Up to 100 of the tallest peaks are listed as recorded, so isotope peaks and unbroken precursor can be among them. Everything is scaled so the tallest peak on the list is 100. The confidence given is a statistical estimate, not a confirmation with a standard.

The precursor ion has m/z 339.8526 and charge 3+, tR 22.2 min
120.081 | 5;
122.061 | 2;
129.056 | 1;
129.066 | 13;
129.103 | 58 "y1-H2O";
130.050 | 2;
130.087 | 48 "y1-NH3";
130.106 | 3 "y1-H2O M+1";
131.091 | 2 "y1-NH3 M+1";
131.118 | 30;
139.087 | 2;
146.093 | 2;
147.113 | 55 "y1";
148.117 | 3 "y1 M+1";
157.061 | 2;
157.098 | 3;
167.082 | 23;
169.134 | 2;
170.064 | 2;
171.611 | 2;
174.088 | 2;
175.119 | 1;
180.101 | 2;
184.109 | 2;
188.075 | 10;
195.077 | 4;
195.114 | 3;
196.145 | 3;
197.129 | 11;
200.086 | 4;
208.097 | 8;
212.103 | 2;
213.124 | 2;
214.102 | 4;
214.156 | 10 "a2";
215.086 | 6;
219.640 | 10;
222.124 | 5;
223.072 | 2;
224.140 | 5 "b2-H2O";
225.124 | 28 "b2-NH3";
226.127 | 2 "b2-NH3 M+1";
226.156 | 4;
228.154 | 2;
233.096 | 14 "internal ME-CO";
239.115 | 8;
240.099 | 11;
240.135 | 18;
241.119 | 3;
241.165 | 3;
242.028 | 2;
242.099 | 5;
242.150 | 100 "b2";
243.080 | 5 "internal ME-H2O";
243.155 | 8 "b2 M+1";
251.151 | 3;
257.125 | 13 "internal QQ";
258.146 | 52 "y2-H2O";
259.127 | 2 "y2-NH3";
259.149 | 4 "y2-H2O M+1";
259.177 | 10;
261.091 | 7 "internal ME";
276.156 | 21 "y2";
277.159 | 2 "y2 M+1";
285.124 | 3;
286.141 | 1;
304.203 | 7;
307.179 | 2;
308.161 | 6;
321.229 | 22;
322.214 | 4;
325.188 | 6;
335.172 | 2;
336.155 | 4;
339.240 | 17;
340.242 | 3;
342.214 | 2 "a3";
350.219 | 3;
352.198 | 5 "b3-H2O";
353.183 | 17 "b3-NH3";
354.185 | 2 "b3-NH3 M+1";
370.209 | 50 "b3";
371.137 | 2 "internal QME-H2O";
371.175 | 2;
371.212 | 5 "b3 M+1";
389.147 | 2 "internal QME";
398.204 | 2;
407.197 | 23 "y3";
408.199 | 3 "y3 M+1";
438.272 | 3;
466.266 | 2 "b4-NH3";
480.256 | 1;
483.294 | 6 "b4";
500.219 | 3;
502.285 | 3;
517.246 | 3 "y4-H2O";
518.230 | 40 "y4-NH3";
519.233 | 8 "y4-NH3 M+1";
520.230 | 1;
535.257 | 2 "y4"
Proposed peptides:
1. LQQLQMEK (firm)
Molecular formula: C43H76N12O14S
Calculated monoisotopic mass: 1016.5325 Da
Error: +3.4 ppm
Share of listed intensity explained: 65%
Cleavages seen: 6 of 7
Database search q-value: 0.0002
Observed mass: 1016.536 Da
Order not shown by the fragments: L1-Q2

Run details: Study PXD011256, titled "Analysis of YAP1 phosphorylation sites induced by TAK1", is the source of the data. The analysed material came from Homo sapiens. The sample: strain: HEK293T; material: cells; genotype: Flag-YAP with HA-TAK1 overexpression; extract: anti-Flag immunoprecipitate (YAP). Proteolytic enzyme: trypsin. Fragmentation: HCD; instrument: LTQ Orbitrap Elite.